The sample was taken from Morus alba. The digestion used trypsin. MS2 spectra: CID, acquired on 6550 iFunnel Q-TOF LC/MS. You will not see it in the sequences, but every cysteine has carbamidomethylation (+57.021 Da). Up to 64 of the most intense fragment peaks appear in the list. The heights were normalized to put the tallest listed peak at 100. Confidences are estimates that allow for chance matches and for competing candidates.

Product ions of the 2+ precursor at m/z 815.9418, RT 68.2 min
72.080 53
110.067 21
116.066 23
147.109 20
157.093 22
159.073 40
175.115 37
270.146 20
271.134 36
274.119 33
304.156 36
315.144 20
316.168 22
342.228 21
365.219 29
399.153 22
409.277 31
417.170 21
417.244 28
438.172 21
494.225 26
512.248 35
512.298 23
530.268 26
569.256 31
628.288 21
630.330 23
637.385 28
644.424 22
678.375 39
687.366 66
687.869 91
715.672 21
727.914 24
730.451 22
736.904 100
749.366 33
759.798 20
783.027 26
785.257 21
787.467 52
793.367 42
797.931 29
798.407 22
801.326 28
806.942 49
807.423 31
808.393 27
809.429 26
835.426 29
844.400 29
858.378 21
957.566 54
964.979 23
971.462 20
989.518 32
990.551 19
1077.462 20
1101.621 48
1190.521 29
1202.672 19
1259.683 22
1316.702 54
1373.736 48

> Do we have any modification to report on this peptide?
No, none to report.

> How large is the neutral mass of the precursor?
1629.869 Da, i.e. (m/z − 1.00728) × 2.

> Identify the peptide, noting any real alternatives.
SAVGGGTGSGLGSLLLER
Conf.: 99%

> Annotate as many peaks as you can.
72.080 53 imm V
110.067 21 n/a
116.066 23 n/a
147.109 20 n/a
157.093 22 n/a
159.073 40 b2
175.115 37 y1
270.146 20 n/a
271.134 36 n/a
274.119 33 n/a
304.156 36 y2
315.144 20 n/a
316.168 22 n/a
342.228 21 n/a
365.219 29 n/a
399.153 22 n/a
409.277 31 n/a
417.170 21 n/a
417.244 28 y3
438.172 21 n/a
494.225 26 n/a
512.248 35 b7-H2O
512.298 23 n/a
530.268 26 n/a
569.256 31 b8-H2O
628.288 21 n/a
630.330 23 n/a
637.385 28 n/a
644.424 22 n/a
678.375 39 y15-H2O 2+
687.366 66 y15 2+
687.869 91 y15 2+ iso1
715.672 21 n/a
727.914 24 y16-H2O 2+
730.451 22 y6
736.904 100 y16 2+
749.366 33 n/a
759.798 20 n/a
783.027 26 n/a
785.257 21 n/a
787.467 52 y7
793.367 42 n/a
797.931 29 n/a
798.407 22 n/a
801.326 28 n/a
806.942 49 precursor-H2O 2+
807.423 31 precursor-NH3 2+
808.393 27 n/a
809.429 26 n/a
835.426 29 n/a
844.400 29 b11
858.378 21 n/a
957.566 54 y9
964.979 23 n/a
971.462 20 n/a
989.518 32 n/a
990.551 19 n/a
1077.462 20 n/a
1101.621 48 y11
1190.521 29 n/a
1202.672 19 y12
1259.683 22 y13
1316.702 54 y14
1373.736 48 y15

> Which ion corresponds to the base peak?
Peak at m/z 736.904, assigned y16 2+: the last 16 residues (VGGGTGSGLGSLLLER), charge 2+.

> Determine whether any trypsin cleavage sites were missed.
No missed sites.

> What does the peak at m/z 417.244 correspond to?
The peak at m/z 417.244 is y3: the last 3 residues (LER), charge 1+.